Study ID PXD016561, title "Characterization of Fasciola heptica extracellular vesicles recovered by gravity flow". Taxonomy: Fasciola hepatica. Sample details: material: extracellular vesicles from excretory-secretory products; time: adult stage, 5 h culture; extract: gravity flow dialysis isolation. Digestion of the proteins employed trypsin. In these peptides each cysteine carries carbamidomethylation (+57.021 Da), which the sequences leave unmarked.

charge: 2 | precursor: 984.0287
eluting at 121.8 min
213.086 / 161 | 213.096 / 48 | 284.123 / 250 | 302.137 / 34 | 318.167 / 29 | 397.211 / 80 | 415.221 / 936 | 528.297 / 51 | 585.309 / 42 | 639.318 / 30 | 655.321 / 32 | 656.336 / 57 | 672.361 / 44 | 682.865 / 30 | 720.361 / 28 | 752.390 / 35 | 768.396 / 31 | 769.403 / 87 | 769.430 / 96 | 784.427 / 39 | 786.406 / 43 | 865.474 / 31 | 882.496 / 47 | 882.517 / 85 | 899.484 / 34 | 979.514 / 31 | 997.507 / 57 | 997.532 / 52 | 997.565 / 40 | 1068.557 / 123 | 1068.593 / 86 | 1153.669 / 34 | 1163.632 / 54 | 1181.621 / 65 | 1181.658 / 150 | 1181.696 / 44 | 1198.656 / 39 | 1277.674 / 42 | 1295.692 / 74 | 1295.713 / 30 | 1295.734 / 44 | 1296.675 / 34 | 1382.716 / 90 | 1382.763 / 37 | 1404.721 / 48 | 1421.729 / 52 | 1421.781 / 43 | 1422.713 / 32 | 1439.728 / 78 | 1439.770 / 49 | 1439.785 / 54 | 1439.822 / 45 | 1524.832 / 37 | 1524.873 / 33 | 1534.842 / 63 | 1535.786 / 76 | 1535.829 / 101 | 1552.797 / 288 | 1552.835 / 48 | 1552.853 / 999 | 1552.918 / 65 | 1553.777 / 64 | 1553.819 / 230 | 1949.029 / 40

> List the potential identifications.
KGNLNEILDALNSGLPDAL [0.99]

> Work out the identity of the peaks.
y4 at 415.221, int(PDA) at 284.123, int(PD) at 213.086, b11 at 1181.658, b10 at 1068.557, b7 at 769.430, b13 at 1382.716, y4-H2O at 397.211, b15-NH3 at 1535.786, b12 at 1295.692, y12-NH3 at 1181.621, b15-H2O at 1534.842, b6 at 656.336, b11-H2O at 1163.632, b9 at 997.532, b14-H2O at 1421.729, y5 at 528.297, b14 at 1439.770, b15 at 1552.835, b8 at 882.496, y7 at 672.361, y8 at 786.406, b12-H2O at 1277.674, a15 at 1524.832, b7-NH3 at 752.390, y9 at 899.484, b14-NH3 at 1422.713, y8-H2O at 768.396, b9-H2O at 979.514, b8-NH3 at 865.474, b6-NH3 at 639.318, b13-H2O²⁺ at 682.865, y3 at 318.167

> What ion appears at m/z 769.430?
The ion b7 accounts for m/z 769.430: the first 7 residues (KGNLNEI), charge 1+.